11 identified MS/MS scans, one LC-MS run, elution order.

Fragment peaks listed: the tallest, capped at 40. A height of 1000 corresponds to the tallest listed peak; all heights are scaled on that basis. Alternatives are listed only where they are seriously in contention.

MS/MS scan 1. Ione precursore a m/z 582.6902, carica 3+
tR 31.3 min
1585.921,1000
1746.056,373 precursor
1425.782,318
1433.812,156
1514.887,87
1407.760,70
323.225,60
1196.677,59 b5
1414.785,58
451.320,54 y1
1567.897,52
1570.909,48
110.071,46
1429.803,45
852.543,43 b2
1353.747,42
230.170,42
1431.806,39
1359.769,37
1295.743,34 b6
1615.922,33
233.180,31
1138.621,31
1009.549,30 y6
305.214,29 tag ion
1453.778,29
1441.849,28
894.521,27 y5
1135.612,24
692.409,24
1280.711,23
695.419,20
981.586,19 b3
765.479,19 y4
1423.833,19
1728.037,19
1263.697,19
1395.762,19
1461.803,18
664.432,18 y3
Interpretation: [+304.2071]-K[+304.2071]DETNVK[+304.2071] 90%
PTMs: a TMTpro tag on the N-terminus, a TMTpro tag on K1 and a TMTpro tag on K7
Calculated monoisotopic mass: 1745.0505 Da

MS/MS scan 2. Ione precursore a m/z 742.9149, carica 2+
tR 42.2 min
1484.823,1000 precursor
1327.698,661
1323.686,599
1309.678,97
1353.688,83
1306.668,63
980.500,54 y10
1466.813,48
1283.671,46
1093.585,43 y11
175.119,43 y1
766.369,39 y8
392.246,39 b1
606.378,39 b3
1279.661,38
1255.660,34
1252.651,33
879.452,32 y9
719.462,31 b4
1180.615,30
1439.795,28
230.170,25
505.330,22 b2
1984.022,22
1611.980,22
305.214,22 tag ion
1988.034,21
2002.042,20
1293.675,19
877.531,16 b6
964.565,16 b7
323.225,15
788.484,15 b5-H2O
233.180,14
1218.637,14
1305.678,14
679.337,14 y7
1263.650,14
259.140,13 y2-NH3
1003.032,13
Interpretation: [+304.2071]-SLTISASGSTTR 90%
PTMs: a TMTpro tag on the N-terminus
Calculated monoisotopic mass: 1483.8167 Da

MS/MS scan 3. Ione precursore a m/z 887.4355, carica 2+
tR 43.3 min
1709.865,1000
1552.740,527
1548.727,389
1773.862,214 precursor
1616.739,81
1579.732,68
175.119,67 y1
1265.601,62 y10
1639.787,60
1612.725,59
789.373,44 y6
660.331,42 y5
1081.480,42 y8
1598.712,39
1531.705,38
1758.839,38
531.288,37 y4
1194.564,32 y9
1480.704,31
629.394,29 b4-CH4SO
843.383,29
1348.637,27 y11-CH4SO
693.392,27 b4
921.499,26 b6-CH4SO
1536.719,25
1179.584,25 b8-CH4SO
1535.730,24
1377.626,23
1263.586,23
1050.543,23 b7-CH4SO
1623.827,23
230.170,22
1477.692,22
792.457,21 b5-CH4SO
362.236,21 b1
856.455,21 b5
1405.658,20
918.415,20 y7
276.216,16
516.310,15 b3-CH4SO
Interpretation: [+304.2071]-GM[+15.9949]ALYEEEQVER 90%
PTMs: a TMTpro tag on the N-terminus and oxidation on M2
Calculated monoisotopic mass: 1772.8576 Da

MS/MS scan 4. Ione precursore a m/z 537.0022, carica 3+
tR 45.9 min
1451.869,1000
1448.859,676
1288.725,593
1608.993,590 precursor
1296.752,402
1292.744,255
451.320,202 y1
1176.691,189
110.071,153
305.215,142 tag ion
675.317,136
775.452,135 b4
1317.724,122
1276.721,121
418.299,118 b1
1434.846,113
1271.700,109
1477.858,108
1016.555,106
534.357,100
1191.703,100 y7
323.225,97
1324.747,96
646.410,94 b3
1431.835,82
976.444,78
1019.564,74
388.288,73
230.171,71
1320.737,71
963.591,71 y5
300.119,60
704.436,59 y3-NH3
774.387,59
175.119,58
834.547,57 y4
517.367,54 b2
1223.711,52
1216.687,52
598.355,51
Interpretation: [+304.2071]-IVEEINRK[+304.2071] 90%
PTMs: a TMTpro tag on the N-terminus and a TMTpro tag on K8
Calculated monoisotopic mass: 1607.9856 Da

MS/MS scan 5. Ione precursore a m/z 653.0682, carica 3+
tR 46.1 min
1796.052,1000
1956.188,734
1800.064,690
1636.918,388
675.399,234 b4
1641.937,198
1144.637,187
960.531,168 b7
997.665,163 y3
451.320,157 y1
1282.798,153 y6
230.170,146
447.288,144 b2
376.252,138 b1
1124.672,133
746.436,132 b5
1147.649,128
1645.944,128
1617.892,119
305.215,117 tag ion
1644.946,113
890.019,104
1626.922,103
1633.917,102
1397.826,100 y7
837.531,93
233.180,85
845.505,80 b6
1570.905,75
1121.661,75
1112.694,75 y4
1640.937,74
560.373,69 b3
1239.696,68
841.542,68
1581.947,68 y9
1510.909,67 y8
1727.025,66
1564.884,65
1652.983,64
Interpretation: [+304.2071]-AAIDAVDNK[+304.2071]K[+304.2071] 99%
PTMs: a TMTpro tag on the N-terminus, a TMTpro tag on K9 and a TMTpro tag on K10
Calculated monoisotopic mass: 1956.1826 Da

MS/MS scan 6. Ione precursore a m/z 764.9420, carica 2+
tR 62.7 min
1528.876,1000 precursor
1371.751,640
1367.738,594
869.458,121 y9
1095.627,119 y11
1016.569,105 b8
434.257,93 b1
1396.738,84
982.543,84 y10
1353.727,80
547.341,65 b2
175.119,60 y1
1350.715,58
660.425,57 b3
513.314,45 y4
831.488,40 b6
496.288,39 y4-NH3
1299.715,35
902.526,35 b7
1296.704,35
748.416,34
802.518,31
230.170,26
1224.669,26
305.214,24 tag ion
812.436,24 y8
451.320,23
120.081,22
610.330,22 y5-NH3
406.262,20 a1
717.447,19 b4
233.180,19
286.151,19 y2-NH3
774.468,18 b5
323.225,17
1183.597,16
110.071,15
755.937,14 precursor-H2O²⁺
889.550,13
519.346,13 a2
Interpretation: [+304.2071]-ELLGGGANPLQR 99%
PTMs: a TMTpro tag on the N-terminus
Calculated monoisotopic mass: 1527.8694 Da

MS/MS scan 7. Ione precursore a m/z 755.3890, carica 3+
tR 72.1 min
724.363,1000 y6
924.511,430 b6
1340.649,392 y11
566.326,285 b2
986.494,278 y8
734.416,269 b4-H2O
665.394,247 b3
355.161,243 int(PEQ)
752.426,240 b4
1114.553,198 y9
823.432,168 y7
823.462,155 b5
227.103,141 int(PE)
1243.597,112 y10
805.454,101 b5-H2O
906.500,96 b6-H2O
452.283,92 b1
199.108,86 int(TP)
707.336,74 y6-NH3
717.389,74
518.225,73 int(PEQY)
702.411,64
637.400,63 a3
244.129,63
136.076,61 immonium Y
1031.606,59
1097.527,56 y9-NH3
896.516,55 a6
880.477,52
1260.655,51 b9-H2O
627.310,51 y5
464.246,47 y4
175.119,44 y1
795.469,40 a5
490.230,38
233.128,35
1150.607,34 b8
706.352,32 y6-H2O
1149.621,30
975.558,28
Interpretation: [+304.2071]-FNVSATPEQYVPYSTTR 99%
PTMs: a TMTpro tag on the N-terminus
Calculated monoisotopic mass: 2263.1446 Da

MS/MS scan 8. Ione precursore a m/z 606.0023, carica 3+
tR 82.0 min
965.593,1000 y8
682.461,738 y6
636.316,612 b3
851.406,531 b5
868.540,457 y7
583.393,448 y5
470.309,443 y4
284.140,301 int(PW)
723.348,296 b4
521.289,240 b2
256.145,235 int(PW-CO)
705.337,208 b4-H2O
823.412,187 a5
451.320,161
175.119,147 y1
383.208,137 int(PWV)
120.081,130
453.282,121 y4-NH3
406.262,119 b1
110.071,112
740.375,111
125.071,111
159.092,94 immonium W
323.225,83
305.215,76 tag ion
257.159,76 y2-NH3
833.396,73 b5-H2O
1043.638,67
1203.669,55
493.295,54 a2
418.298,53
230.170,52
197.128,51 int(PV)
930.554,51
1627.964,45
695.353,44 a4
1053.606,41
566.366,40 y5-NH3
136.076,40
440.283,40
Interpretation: [+304.2071]-TDDSQPWVLPVVR 99%
PTMs: a TMTpro tag on the N-terminus
Calculated monoisotopic mass: 1814.9851 Da

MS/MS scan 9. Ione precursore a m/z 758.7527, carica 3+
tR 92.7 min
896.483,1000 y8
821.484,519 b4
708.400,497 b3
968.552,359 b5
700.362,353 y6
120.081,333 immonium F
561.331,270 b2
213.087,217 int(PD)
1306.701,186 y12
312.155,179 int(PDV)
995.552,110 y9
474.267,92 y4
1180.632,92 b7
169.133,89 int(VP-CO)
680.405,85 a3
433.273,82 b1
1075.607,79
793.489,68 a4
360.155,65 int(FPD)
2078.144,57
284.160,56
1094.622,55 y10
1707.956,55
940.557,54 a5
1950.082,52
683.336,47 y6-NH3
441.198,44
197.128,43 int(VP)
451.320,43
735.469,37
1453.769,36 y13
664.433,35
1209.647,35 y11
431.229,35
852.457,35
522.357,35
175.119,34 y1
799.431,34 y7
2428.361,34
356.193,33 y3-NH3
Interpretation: [+304.2071]-QQFIFPDVVPVPETPTR 99%
PTMs: a TMTpro tag on the N-terminus
Calculated monoisotopic mass: 2273.2381 Da

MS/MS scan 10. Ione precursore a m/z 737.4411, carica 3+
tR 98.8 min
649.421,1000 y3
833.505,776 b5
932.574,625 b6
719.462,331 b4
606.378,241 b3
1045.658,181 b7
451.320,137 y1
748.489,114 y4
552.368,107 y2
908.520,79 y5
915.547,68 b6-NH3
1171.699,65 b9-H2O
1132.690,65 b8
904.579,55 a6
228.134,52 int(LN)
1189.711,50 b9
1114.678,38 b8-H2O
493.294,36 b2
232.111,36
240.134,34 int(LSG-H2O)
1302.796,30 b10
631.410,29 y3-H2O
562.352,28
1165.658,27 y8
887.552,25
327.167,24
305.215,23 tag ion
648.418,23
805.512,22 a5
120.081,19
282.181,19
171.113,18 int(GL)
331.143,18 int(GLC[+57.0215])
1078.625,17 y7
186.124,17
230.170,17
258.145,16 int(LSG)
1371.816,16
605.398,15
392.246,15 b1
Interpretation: [+304.2071]-STLLNVLSGLC[+57.0215]VPTK[+304.2071] 99%
PTMs: a TMTpro tag on the N-terminus, carbamidomethylation on C11 and a TMTpro tag on K15
Calculated monoisotopic mass: 2209.3001 Da

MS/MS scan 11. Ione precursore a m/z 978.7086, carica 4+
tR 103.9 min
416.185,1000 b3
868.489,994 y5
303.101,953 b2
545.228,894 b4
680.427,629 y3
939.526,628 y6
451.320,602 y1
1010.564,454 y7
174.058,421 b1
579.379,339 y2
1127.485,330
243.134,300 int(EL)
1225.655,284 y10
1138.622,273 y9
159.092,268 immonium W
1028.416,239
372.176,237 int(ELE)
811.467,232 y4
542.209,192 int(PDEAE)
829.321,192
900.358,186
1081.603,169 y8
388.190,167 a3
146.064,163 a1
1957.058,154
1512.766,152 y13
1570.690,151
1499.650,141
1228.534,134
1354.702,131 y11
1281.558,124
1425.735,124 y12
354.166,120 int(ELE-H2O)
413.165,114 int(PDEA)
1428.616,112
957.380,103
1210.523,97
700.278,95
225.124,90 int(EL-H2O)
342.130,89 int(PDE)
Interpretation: [+42.0106]-MELEVPDEAESAEAGAVTAEAAWSAESGAAAGMTQK[+304.2071] 90%
PTMs: acetylation on the N-terminus and a TMTpro tag on K36
Calculated monoisotopic mass: 3910.8049 Da

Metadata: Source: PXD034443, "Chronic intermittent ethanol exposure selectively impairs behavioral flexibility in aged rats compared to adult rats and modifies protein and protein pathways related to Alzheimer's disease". The sample under study is from Rattus norvegicus. Sample details: material: hippocampus; time: aged (70 weeks old at start); tmt mix: ethanol gavage and water gavage rats; fraction: 6. The digest was prepared with trypsin. Mass spectrometer: Q Exactive HF.